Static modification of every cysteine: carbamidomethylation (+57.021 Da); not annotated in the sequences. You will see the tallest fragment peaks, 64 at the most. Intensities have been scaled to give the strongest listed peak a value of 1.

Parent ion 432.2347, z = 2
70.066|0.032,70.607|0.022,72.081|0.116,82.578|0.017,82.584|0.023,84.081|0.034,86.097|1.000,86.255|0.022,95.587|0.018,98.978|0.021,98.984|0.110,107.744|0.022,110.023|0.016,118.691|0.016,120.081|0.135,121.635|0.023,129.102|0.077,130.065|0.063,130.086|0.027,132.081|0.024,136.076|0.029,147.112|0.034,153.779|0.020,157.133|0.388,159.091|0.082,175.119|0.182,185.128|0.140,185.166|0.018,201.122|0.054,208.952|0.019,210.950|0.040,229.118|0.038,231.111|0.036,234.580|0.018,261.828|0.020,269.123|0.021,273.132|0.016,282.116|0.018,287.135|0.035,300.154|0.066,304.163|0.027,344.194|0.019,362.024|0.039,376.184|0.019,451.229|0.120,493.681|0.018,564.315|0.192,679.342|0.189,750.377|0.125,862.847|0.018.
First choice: LADLFER
Estimated confidence: 99%
Modified residues: none; Molecular formula: C39H62N10O12; Precursor mass error: -0.0 ppm; Share of listed intensity explained: 70%; Bond coverage: 6 of 6; From protein: Aldehyde dehydrogenase (ASPBRDRAFT_194438, A0A1L9UPC5); Organism: Aspergillus brasiliensis
Peaks accounted for: L/I immonium = 86.097, a2 = 157.133, y4 = 564.315, y5 = 679.342, y1 = 175.119, b2 = 185.128, F immonium = 120.081, y6 = 750.377, y3 = 451.229, b3 = 300.154, DL-CO internal = 201.122, DL internal = 229.118, y2-NH3 = 287.135, y2 = 304.163, DLF internal = 376.184

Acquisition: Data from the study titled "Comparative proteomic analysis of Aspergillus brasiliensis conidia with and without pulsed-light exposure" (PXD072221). The material is from Aspergillus brasiliensis CBS 101740. Digest: trypsin. Measured on Q Exactive HF.